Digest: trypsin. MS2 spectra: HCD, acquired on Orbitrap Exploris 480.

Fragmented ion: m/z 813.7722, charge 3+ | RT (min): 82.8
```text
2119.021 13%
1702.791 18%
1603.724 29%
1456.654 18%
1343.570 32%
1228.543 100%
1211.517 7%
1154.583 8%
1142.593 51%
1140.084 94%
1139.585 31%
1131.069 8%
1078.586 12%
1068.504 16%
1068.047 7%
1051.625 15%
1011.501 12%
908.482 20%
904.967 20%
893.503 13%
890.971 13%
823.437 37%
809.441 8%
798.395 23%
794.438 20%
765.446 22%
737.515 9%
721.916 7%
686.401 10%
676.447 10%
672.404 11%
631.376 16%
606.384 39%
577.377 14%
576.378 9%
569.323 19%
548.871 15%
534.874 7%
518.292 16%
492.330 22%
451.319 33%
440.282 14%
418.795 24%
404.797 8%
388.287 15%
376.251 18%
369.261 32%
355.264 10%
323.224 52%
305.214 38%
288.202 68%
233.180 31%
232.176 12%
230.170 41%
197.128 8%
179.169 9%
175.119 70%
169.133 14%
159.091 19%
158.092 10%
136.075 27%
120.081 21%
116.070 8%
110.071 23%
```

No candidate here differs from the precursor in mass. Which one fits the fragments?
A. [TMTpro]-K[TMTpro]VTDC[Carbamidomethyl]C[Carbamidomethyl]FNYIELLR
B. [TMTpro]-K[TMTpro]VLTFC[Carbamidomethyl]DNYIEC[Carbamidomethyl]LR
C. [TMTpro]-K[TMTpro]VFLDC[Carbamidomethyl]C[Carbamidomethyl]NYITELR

Answer: C, [TMTpro]-K[TMTpro]VFLDC[Carbamidomethyl]C[Carbamidomethyl]NYITELR. Compare the matched b and y ions: 7 for A, 7 for B and 21 for C.

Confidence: 99%
What each peak is: imm F (120.081) | imm Y (136.075) | y1-NH3 (158.092) | y1 (175.119) | y2 (288.202) | intact tag (305.214) | b1 2+ (369.261) | b2 2+ (418.795) | b3 2+ (492.330) | y4 (518.292) | b4 2+ (548.871) | b5 2+ (606.384) | y5 (631.376) | b6 2+ (686.401) | b1 (737.515) | y6 (794.438) | b8 2+ (823.437) | b9 2+ (904.967) | y7 (908.482) | b12-NH3 2+ (1068.047) | y8 (1068.504) | y9-NH3 (1211.517) | y9 (1228.543) | y10 (1343.570) | y11 (1456.654) | y12 (1603.724) | y13 (1702.791)